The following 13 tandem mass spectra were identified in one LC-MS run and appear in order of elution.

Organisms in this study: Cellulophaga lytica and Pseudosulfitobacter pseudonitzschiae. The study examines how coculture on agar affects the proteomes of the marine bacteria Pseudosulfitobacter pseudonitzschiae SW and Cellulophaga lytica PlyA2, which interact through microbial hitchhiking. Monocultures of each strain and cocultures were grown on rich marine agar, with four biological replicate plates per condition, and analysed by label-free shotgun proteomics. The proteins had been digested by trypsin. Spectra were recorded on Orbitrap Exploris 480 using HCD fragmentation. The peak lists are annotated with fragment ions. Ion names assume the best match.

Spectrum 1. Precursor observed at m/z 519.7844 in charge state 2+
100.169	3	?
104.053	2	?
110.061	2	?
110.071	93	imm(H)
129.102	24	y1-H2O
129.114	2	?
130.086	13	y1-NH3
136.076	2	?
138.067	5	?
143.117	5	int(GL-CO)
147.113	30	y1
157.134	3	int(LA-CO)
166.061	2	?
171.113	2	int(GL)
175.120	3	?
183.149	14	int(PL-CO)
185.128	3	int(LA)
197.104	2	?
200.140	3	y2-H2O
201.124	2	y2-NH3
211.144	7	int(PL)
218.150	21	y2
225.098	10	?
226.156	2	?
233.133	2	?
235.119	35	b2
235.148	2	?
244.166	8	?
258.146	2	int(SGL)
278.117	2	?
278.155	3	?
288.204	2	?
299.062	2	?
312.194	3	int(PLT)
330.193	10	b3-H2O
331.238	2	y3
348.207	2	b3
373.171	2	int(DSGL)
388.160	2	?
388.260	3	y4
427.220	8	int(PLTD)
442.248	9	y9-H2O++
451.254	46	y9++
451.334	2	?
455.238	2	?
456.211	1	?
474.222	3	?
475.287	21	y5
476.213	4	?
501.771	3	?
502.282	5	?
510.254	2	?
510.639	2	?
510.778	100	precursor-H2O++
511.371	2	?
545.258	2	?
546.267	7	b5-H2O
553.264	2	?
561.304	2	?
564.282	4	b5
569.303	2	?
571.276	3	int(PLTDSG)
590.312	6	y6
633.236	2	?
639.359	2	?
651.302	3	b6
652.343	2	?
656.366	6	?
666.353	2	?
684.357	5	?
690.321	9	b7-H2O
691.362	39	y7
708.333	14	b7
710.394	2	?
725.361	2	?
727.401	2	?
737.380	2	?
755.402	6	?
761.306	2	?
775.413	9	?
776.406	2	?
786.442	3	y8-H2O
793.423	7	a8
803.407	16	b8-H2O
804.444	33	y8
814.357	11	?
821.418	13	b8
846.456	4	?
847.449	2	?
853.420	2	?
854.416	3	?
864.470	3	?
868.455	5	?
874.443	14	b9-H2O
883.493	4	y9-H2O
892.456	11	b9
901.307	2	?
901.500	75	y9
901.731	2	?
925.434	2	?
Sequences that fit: {"HPLTDSGLAK": 0.99}
PTMs: none | Precursor neutral mass: 1037.554 Da | Stretches of unproven order: none

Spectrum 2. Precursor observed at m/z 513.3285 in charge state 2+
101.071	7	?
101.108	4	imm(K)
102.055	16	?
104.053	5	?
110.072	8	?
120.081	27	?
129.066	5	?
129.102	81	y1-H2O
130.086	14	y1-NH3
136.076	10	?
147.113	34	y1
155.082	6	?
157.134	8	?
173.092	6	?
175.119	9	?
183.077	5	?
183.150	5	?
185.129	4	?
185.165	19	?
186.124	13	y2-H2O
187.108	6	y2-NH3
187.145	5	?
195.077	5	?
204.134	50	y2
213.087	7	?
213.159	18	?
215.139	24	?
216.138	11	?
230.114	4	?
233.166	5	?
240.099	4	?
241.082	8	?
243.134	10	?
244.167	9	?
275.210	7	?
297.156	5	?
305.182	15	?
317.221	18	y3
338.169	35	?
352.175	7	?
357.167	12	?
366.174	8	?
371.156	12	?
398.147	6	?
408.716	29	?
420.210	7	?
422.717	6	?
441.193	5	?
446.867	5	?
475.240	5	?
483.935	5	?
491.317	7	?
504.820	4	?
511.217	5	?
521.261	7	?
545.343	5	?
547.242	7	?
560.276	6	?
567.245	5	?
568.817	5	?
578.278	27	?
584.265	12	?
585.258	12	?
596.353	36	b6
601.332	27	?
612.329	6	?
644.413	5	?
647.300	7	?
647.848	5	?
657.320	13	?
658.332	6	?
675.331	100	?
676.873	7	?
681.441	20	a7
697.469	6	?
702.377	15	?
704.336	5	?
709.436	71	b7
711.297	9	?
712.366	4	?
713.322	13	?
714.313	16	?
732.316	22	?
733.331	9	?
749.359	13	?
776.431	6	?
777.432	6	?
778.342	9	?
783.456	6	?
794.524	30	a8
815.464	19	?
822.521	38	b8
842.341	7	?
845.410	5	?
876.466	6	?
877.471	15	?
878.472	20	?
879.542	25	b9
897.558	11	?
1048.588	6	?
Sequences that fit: {"SPIARALIGK": 0.85}
PTMs: none | Precursor neutral mass: 1024.642 Da | Stretches of unproven order: S1-A6

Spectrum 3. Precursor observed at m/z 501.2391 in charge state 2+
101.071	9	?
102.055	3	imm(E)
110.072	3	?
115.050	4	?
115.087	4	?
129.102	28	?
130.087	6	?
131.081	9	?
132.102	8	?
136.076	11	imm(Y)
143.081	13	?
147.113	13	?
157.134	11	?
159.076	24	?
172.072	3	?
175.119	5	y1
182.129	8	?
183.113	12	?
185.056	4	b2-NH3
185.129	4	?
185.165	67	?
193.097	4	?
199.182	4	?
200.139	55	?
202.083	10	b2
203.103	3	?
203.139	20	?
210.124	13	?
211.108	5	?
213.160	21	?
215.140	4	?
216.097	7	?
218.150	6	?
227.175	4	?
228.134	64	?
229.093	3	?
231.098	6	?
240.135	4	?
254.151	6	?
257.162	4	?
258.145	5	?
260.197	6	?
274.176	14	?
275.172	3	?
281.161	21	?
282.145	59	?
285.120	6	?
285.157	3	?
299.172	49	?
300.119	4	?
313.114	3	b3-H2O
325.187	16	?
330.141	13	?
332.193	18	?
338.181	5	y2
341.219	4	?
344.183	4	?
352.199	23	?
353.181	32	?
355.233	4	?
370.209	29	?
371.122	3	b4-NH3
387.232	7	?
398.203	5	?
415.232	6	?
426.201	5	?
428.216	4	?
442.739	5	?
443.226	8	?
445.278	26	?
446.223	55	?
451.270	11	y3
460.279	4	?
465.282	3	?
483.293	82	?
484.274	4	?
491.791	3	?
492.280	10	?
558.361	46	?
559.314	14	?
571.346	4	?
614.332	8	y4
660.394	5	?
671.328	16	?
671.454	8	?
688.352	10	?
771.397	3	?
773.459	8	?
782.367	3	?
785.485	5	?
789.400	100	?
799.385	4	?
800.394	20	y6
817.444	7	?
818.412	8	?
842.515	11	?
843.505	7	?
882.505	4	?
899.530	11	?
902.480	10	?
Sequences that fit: {"SNEGYLYR": 0.90}
PTMs: none | Precursor neutral mass: 1000.464 Da | Stretches of unproven order: S1-N2, E3-G4
Probably co-isolated: VITELPSDK [z=2] - y1 147.11, b2 213.16, y4 446.22, y5 559.31, y6 688.35, y7 789.40, y8 902.48

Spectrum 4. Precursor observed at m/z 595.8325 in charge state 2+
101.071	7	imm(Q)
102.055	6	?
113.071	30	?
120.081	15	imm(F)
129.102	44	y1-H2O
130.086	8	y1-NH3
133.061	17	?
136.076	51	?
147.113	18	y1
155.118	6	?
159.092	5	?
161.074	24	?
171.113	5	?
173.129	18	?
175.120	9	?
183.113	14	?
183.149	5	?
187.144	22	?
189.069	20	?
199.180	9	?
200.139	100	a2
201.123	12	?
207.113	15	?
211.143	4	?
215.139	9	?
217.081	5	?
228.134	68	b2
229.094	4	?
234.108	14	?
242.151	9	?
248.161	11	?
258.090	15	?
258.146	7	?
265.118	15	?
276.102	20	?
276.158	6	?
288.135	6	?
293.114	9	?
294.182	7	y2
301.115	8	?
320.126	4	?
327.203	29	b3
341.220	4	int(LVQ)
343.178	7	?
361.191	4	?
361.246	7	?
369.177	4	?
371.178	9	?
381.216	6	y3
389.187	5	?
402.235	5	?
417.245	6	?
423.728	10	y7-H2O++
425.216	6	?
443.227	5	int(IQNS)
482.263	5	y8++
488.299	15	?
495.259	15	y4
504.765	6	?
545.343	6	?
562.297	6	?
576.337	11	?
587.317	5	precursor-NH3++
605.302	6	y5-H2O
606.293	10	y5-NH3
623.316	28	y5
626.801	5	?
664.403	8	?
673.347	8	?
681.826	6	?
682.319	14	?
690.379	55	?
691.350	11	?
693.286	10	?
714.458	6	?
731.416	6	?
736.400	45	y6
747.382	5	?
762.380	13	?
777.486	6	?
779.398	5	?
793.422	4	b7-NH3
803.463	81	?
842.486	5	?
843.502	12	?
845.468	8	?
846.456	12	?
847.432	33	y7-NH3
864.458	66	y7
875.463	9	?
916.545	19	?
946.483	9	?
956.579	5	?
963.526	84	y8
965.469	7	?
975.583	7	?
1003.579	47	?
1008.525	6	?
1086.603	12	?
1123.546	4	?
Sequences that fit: {"NLVQIQNSFK": 0.99}
PTMs: none | Precursor neutral mass: 1189.650 Da | Stretches of unproven order: N1-L2

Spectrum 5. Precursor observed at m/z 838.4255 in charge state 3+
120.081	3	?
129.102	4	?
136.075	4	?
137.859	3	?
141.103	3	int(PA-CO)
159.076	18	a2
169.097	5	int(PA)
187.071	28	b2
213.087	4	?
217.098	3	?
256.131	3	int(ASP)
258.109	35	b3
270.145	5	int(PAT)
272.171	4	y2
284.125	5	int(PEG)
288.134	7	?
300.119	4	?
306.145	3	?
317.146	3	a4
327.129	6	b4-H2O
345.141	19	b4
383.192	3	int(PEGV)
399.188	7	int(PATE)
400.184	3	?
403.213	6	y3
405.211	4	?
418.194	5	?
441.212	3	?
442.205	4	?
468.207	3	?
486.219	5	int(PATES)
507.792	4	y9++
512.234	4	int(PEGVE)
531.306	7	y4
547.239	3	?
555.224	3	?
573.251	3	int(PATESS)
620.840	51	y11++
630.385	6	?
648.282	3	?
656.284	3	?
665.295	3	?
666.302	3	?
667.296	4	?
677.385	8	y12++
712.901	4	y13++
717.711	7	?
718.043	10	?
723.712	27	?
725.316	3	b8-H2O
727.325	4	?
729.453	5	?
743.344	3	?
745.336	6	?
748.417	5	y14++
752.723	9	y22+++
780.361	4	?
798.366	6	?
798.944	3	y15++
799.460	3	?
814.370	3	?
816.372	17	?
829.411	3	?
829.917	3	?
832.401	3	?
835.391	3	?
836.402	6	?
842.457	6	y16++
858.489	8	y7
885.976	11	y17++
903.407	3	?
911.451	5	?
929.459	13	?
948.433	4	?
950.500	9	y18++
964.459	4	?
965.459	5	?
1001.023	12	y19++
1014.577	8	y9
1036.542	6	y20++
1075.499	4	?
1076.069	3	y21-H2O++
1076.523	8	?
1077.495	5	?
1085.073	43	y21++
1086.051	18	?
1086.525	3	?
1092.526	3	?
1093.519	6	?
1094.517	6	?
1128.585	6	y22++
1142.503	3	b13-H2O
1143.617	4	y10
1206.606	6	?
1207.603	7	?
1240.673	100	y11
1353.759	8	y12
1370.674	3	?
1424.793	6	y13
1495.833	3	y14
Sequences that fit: {"DAASPATESSTAAIPEGVEVVKMPR": 0.99}
PTMs: none | Precursor neutral mass: 2512.255 Da | Stretches of unproven order: D1-A2, G17-V18, E19-V21, P24-R25

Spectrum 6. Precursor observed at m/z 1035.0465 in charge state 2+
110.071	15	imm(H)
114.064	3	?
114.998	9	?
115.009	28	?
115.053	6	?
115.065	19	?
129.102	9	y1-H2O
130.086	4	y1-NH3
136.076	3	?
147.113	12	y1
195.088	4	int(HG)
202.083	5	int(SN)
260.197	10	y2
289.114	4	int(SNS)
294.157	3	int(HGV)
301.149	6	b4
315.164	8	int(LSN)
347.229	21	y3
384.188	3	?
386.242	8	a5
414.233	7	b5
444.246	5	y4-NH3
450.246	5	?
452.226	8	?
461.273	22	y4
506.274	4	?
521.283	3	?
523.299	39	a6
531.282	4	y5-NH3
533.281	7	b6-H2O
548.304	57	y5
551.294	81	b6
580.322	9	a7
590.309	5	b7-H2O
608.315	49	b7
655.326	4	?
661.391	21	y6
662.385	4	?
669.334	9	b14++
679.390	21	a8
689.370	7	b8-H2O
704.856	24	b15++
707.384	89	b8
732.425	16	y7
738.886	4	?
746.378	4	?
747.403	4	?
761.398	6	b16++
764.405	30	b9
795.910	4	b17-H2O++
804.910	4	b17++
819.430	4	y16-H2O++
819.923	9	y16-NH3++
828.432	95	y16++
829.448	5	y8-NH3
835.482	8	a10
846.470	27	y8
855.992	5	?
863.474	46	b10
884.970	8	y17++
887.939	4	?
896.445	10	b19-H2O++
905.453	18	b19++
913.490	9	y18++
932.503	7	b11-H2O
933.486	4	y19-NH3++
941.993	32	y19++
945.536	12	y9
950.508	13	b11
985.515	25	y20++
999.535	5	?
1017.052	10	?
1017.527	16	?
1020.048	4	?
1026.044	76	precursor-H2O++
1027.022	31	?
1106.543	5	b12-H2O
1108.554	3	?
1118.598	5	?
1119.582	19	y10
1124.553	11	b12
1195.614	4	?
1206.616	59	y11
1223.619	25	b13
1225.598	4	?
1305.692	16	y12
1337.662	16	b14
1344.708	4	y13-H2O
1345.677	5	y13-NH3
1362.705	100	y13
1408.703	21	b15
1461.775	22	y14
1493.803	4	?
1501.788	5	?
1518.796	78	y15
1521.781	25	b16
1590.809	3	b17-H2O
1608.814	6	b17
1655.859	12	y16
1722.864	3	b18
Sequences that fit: {"VSGGLHGVGVSC[+71.0371]VNALSNSLK": 0.90}
Precursor neutral mass: 2068.078 Da

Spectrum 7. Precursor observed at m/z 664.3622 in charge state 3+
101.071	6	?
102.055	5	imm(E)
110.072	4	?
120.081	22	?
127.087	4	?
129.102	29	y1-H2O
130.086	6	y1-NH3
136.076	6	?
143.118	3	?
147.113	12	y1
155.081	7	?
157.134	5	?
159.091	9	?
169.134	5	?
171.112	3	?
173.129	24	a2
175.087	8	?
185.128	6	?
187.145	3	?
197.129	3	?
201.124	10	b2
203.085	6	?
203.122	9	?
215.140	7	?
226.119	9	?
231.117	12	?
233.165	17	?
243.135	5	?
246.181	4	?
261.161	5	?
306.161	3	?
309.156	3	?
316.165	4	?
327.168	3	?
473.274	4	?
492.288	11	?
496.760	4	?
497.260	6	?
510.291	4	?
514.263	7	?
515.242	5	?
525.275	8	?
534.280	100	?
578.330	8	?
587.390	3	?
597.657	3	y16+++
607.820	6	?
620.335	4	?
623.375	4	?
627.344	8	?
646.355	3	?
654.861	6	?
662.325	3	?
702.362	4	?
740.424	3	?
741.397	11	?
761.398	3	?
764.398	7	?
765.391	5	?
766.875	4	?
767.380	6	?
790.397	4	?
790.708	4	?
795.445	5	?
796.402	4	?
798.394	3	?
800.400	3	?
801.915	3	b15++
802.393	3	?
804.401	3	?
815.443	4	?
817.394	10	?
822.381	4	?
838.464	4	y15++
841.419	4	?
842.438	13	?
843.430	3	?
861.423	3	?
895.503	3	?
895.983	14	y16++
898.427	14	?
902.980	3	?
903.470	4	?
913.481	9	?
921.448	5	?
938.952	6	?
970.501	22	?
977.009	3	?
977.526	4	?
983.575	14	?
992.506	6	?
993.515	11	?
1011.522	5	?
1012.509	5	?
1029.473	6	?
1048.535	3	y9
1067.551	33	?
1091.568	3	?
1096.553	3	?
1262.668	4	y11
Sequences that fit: {"TVDATKITLEEAKAMIEK": 0.90}
PTMs: none | Precursor neutral mass: 1990.065 Da | Stretches of unproven order: T1-V2, A4-I7, T8-L9, E10-M15, I16-E17

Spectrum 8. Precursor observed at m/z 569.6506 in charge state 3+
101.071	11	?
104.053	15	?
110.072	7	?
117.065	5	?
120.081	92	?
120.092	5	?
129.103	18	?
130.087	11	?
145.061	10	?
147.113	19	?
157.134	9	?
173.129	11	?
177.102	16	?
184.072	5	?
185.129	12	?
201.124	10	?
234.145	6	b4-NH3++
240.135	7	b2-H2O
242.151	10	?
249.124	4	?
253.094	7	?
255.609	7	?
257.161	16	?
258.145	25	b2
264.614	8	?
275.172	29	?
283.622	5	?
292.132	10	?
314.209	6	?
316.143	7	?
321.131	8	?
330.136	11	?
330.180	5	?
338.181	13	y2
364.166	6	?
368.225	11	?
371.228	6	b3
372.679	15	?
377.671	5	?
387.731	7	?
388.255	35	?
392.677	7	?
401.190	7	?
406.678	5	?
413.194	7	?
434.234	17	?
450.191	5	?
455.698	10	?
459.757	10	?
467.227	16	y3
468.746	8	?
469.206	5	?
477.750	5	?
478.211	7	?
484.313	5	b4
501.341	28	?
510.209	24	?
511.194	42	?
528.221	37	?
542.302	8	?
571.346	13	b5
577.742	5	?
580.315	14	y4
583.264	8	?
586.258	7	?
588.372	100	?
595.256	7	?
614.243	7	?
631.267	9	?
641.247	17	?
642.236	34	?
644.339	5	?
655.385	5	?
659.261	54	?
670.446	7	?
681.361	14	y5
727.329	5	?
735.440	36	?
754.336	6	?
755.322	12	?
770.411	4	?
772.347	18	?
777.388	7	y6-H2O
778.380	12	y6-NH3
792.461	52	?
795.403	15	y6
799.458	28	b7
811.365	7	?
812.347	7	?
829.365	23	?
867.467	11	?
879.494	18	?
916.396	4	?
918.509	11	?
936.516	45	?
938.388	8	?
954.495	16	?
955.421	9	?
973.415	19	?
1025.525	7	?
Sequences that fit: {"KEILSLDLNTLEYR": 0.90}
PTMs: none | Precursor neutral mass: 1705.930 Da | Stretches of unproven order: K1-E2, L6-D7, Y13-R14
Probably co-isolated: QFHDMLGSGFSLIQK [z=3] - y1 147.11, y2 275.17, y3 388.26, b3 413.19, y4 501.34, b4 528.22, y5 588.37, b5 659.26, y6 735.44, b6 772.35, y7 792.46, b7 829.37, y8 879.49, b8 916.40, y9 936.52

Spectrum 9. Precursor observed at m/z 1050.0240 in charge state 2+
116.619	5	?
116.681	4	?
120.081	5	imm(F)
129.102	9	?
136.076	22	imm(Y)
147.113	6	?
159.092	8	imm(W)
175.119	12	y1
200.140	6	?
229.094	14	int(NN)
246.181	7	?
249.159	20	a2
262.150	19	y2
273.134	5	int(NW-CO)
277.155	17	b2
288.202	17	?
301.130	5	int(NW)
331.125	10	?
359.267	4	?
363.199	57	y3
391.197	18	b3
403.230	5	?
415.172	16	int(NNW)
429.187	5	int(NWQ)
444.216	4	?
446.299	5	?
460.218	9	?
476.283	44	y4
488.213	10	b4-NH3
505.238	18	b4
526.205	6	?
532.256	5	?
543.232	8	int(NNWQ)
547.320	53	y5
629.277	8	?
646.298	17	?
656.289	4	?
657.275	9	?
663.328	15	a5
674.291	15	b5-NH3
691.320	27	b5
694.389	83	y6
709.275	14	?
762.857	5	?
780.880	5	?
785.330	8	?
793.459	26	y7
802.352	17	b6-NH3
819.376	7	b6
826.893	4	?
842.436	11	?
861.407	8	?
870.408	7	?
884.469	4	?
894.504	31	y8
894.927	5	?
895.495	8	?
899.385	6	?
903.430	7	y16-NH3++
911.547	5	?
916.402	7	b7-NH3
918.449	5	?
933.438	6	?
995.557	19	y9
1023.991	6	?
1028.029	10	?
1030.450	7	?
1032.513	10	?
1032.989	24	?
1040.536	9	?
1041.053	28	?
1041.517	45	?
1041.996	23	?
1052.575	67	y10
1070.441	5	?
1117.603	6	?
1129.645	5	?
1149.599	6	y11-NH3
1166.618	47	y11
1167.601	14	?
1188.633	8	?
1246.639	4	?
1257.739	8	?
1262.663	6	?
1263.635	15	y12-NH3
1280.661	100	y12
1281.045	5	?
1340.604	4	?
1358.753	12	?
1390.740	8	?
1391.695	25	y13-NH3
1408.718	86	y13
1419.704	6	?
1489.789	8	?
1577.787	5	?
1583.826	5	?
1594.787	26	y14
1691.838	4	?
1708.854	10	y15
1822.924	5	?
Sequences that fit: {"YLNNWQNNGTTVFALTSR": 0.99}
PTMs: none | Precursor neutral mass: 2098.033 Da | Stretches of unproven order: Y1-L2

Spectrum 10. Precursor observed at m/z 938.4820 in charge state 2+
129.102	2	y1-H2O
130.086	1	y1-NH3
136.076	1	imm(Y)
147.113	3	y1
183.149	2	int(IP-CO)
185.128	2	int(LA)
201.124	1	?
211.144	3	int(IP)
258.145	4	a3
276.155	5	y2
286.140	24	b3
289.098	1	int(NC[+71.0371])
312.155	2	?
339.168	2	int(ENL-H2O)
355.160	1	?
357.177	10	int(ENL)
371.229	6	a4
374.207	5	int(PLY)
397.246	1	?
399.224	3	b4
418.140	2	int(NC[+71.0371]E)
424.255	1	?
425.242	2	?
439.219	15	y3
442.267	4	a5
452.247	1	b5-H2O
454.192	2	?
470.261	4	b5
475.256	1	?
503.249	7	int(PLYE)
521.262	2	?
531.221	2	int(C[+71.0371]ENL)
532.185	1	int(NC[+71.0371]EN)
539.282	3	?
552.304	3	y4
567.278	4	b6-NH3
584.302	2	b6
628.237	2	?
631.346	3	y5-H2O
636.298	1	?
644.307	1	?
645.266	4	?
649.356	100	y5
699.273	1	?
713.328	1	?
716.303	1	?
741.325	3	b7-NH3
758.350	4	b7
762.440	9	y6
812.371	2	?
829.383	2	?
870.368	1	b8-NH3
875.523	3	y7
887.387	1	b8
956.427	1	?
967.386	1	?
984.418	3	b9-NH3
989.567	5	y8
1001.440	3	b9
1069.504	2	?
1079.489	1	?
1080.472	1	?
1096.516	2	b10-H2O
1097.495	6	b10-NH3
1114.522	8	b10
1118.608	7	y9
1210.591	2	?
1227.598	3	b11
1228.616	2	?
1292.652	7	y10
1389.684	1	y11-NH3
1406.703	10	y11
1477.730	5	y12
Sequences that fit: {"LGDLANC[+71.0371]ENLIPLYEK": 0.90}
Precursor neutral mass: 1874.949 Da

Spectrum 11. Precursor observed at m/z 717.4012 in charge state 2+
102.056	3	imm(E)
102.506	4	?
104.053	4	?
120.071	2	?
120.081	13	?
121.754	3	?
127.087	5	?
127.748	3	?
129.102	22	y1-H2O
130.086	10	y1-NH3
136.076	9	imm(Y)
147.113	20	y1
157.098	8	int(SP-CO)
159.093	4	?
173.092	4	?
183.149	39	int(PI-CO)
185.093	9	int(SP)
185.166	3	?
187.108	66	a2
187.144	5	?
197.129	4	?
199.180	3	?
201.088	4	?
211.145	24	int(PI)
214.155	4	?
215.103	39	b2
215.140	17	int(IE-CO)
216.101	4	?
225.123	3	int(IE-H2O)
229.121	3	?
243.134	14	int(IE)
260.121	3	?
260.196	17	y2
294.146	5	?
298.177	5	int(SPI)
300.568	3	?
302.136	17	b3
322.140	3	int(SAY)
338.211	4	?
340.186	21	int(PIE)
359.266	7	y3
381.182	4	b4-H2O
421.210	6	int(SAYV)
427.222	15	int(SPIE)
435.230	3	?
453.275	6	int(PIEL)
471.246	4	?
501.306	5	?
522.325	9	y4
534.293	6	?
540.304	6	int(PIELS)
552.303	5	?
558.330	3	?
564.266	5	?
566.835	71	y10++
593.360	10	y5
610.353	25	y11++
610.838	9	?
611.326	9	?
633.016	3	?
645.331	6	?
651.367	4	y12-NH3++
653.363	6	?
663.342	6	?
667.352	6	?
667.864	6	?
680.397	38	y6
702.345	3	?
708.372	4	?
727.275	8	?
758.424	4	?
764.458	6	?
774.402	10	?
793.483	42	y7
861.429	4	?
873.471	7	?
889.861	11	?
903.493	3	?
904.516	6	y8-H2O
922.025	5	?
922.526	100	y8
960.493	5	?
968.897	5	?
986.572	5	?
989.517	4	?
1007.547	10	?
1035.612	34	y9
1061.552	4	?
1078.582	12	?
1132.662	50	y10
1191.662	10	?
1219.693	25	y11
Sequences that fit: {"DVSPIELSAYVLK": 0.99}
PTMs: none | Precursor neutral mass: 1432.788 Da | Stretches of unproven order: D1-V2

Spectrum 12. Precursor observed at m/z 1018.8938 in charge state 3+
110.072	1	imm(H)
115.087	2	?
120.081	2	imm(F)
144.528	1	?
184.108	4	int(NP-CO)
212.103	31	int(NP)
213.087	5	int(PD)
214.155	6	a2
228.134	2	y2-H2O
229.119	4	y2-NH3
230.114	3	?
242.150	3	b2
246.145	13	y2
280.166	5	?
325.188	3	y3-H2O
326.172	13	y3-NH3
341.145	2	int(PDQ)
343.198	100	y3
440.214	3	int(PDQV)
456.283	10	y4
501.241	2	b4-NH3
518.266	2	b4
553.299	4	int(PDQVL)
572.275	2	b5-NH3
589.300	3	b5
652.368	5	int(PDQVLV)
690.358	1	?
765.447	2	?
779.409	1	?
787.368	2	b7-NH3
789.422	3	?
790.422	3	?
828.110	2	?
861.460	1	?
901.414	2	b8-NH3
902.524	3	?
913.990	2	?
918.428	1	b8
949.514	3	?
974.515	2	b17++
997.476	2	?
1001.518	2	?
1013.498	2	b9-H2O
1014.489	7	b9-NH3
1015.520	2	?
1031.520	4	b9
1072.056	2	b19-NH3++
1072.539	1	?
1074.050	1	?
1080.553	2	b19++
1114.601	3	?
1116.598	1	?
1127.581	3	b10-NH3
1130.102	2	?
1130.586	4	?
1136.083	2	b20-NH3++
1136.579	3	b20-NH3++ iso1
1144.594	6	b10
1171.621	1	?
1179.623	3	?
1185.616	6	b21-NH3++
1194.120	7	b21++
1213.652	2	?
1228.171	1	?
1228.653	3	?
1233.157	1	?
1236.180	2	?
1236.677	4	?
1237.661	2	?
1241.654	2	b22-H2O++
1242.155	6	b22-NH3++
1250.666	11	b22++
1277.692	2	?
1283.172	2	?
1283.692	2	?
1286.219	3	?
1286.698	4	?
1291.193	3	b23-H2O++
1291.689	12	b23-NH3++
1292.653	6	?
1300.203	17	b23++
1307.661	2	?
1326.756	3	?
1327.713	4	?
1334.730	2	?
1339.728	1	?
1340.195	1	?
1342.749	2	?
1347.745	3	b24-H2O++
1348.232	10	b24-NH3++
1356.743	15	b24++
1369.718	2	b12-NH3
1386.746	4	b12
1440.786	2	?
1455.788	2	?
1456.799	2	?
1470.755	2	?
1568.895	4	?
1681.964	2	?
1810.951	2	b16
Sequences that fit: {"QIFEANTNLLKNPDVIHPDQVLVIPNL": 0.99}
PTMs: none | Precursor neutral mass: 3053.660 Da | Stretches of unproven order: Q1-I2, F3-E4, N6-N8, K11-N12, P13-I16, P18-D19, Q20-V21, N26-L27

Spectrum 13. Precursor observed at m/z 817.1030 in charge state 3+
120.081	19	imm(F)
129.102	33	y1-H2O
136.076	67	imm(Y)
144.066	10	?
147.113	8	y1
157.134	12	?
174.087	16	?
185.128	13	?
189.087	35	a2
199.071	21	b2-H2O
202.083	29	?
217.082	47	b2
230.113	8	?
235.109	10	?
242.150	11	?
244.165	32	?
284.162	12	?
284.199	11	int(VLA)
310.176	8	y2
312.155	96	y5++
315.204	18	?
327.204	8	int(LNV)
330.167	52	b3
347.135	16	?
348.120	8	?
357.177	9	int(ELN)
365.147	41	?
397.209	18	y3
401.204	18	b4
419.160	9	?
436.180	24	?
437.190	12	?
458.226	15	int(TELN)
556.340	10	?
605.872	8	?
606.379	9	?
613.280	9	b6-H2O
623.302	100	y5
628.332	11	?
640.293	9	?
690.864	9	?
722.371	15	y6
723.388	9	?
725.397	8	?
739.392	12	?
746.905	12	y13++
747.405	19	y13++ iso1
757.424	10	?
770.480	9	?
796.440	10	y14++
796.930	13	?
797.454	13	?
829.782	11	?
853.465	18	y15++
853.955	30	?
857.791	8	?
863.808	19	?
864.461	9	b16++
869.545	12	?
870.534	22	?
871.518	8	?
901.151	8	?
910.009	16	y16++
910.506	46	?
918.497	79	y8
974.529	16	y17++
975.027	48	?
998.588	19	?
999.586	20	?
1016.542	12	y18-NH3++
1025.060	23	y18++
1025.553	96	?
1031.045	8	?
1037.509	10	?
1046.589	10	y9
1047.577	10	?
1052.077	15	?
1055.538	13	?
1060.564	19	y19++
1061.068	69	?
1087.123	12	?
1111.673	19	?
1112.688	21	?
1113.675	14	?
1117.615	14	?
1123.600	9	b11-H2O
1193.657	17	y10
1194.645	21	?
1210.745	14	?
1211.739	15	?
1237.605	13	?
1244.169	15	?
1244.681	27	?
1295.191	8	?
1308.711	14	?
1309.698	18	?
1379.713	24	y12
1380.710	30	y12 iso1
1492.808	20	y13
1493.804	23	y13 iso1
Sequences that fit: {"DTLATELNVLADFKPVVPESYK": 0.99}
PTMs: none | Precursor neutral mass: 2448.287 Da | Stretches of unproven order: D1-T2, A11-D12, P15-V16, P18-E19
Probably co-isolated: NSYALQTPMSPHAAAEIDGVVIEVDKIVAPK [z=4] - b2 202.08, y2 244.17, y3 315.20, b3 365.15, b4 436.18, y7 770.48, y8 869.55, y9 998.59, y10 1111.67, y11 1210.75